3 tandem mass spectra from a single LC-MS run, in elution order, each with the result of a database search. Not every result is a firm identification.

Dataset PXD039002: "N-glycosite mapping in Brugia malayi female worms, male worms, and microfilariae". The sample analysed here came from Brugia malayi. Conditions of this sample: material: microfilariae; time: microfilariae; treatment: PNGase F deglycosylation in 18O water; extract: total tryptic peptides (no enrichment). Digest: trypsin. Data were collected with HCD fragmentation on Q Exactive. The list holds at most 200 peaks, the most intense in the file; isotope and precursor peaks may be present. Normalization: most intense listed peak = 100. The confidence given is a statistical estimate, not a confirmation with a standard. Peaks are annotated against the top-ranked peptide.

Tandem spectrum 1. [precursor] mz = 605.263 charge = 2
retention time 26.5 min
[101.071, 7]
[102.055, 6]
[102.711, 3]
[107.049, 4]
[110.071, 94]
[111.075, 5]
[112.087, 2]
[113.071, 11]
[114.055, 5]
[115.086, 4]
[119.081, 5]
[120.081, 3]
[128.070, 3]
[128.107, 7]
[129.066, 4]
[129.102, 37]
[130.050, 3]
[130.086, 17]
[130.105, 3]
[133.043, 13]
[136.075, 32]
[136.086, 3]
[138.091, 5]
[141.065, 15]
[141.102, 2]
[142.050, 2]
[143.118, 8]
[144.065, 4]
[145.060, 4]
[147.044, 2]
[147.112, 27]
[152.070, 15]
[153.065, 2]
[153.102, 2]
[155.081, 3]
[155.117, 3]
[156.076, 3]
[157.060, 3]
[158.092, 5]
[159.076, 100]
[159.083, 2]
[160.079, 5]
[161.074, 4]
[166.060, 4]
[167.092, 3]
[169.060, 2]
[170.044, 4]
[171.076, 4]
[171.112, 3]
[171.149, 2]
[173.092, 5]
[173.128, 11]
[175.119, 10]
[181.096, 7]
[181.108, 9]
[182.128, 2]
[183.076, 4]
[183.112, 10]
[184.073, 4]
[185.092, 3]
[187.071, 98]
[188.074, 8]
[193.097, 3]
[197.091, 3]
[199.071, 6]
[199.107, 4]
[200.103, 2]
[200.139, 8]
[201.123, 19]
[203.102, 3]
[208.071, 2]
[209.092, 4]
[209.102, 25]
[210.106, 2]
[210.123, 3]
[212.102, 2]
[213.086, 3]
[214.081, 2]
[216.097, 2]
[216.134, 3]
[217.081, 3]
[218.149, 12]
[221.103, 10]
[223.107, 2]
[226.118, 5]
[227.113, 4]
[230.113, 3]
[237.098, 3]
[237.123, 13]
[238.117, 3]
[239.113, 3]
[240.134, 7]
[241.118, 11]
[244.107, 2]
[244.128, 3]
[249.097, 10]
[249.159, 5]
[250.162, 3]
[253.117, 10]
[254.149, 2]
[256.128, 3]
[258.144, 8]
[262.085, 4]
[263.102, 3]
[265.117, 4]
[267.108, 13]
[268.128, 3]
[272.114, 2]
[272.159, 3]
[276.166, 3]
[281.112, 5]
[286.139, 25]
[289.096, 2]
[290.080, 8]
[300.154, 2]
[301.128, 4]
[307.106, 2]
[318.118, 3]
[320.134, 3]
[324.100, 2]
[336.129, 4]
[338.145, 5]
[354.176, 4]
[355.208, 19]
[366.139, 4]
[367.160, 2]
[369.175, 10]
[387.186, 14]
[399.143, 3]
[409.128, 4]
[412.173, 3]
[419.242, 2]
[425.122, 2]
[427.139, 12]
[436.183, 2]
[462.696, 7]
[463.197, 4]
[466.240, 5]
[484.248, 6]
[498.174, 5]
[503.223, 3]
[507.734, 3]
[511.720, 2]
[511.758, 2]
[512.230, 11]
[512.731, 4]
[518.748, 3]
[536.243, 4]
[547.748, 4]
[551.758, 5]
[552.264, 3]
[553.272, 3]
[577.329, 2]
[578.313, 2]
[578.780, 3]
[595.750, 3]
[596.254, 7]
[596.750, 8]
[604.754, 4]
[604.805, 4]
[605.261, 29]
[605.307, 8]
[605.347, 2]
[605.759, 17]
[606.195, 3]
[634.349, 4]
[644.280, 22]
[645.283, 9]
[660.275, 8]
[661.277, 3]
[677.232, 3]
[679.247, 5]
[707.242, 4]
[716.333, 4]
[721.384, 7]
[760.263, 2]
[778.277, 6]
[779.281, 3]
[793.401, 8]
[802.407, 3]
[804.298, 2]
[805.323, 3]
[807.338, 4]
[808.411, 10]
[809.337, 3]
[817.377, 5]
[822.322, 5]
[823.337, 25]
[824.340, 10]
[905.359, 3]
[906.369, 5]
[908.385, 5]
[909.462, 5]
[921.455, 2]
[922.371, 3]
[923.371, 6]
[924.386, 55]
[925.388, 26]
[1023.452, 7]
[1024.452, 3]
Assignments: nothing assigned
Sequences that fit: no peptide assigned

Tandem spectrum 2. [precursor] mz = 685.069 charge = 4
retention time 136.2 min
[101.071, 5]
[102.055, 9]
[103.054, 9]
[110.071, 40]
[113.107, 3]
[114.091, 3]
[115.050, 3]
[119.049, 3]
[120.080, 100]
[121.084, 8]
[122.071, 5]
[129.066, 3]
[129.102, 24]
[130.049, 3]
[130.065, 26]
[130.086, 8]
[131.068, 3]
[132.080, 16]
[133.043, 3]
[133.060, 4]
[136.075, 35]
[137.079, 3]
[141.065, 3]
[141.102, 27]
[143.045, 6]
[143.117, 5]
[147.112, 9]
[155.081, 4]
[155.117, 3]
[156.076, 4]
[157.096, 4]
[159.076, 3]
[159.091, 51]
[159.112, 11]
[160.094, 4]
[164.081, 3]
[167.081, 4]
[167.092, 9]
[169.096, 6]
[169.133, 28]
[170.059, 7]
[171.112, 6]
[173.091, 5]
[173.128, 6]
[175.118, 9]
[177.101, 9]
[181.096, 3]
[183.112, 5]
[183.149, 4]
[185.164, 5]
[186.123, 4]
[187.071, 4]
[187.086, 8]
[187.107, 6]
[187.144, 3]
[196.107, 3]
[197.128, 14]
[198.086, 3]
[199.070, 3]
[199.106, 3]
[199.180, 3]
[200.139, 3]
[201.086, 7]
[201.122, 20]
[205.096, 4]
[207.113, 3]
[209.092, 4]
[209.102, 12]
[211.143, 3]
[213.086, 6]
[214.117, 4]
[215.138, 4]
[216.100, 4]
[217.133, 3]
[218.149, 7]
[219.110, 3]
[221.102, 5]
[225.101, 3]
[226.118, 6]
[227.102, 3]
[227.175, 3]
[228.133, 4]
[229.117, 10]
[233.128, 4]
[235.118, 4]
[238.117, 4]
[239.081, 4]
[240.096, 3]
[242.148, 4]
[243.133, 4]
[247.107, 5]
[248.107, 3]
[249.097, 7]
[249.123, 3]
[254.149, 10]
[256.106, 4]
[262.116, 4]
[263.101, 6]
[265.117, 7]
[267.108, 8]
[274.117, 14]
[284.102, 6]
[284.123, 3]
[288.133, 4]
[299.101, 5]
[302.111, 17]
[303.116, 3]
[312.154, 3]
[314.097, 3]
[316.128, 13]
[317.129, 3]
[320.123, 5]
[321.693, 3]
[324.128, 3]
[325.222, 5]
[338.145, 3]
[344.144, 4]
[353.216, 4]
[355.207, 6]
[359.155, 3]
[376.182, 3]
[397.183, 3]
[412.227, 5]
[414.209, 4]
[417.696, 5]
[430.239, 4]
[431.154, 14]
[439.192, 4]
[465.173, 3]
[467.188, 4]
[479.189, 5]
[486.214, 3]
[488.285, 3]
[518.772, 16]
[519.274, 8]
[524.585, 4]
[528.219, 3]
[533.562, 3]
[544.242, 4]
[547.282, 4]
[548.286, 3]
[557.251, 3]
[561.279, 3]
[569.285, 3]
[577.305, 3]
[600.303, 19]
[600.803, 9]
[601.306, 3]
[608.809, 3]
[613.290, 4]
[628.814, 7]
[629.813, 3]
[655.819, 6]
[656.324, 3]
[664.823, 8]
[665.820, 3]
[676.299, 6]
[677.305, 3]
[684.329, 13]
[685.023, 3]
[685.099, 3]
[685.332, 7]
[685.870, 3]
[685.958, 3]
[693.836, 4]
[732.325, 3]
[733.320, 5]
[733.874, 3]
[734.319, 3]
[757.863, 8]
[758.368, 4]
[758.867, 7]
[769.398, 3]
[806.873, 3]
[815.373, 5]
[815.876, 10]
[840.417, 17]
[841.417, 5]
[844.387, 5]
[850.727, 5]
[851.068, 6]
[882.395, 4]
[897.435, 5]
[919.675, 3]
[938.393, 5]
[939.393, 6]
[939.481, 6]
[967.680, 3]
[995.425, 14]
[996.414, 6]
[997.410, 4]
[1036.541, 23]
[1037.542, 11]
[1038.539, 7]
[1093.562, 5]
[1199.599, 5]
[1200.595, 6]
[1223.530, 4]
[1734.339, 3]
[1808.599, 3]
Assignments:
147.11: y1
218.15: y2
355.21: y3
613.29: y5
840.42: y8
939.48: y9
1036.54: y10
518.77: y10++
1199.60: y11
600.30: y11++
664.82: y12++
757.86: y13++
815.37: y14++
414.21: b3
561.28: b4
676.30: b5
733.32: b6
995.43: b8
1223.53: b10
129.10: y1-H2O
130.09: y1-NH3
200.14: y2-H2O
201.12: y2-NH3
655.82: y12-H2O++
397.18: b3-NH3
544.24: b4-NH3
143.12: internal VA-CO
157.10: internal VG
169.13: internal PV-CO
171.11: internal VA
173.09: internal AE-CO
177.10: internal GF-CO
197.13: internal PV
201.09: internal AE
205.10: internal GF
209.10: internal HA
228.13: internal GVA
229.12: internal DL
249.10: internal EH-H2O
254.15: internal PVG
262.12: internal NF
263.10: internal FD
267.11: internal EH
274.12: internal DW-CO
288.13: internal WE-CO
302.11: internal DW
316.13: internal WE
320.12: internal FDG
338.15: internal EHA
344.14: internal DLD
353.22: internal PVGV
376.18: internal FDL
431.15: internal DWE
467.19: internal FDGF
479.19: internal WEY
102.06: Imm-E
110.07: Imm-H
120.08: Imm-F
136.08: Imm-Y
159.09: Imm-W
121.08: Imm-F 13C
137.08: Imm-Y 13C
160.09: Imm-W 13C
303.12: internal DW 13C
317.13: internal WE 13C
519.27: y10++ 13C
600.80: y11++ 13C
601.31: y11++ 13C2
656.32: y12-H2O++ 13C
677.31: b5 13C
734.32: b6 13C
758.37: y13++ 13C
758.87: y13++ 13C2
841.42: y8 13C
1037.54: y10 13C
1038.54: y10 13C2
1200.60: y11 13C
Sequences that fit:
  K[Carbamidomethyl]NNFDGFDLDWEYPVGVAEEHAK 50%
  [Carbamidomethyl]-KNNFDGFDLDWEYPVGVAEEHAK 25%
  KNNFD[Carbamidomethyl]GFDLDWEYPVGVAEEHAK 5%
The peaks do not settle the modification site.

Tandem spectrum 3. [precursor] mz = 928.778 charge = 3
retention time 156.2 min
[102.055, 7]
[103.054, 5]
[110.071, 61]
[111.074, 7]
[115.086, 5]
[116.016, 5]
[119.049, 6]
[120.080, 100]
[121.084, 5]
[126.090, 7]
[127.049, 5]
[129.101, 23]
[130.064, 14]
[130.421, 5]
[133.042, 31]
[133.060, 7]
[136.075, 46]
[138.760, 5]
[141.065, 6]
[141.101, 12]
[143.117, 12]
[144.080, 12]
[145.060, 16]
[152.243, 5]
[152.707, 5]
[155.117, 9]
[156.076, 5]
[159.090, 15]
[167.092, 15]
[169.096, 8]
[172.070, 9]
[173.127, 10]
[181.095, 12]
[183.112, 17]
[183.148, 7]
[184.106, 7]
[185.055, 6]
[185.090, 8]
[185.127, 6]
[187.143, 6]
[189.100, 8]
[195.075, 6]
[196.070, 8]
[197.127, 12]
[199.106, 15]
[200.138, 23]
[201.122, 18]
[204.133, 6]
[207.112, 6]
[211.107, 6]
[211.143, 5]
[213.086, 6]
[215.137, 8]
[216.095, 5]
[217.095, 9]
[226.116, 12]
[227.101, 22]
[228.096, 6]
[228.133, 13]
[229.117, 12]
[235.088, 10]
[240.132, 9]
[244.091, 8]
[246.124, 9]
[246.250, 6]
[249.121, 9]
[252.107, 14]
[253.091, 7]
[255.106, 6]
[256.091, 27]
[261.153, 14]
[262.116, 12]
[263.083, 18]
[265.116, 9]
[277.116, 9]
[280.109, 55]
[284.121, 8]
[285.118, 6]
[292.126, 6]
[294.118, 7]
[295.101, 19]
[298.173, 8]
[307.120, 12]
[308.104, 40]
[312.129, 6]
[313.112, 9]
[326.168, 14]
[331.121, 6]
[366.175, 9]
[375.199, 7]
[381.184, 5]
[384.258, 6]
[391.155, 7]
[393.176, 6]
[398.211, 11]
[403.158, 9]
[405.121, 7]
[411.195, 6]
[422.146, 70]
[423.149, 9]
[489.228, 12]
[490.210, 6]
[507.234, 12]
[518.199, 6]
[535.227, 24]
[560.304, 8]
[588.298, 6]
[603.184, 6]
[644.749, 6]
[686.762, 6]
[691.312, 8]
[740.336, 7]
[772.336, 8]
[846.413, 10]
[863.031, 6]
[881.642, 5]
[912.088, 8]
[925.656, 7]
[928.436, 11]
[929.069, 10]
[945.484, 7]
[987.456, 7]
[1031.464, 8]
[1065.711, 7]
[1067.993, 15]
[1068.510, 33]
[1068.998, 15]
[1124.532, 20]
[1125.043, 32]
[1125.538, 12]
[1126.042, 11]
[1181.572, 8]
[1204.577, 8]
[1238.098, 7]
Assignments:
261.15: y2
398.21: y3
1031.46: y8
1067.99: y19++
1124.53: y20++
1238.10: y22++
308.10: b2
422.15: b3
535.23: b4
129.10: y1-H2O
381.18: y3-NH3
507.23: y8-H2O++
405.12: b3-NH3
518.20: b4-NH3
133.04: a1
280.11: a2
366.18: internal LDH
375.20: internal FNI
102.06: Imm-E
110.07: Imm-H
120.08: Imm-F
111.07: Imm-H 13C
121.08: Imm-F 13C
423.15: b3 13C
Sequences that fit:
  C[Carbamidomethyl]FNIIGNGTVVNLDSFFEELDHNK isolated at M+2 90%
Matched intensity: 34%
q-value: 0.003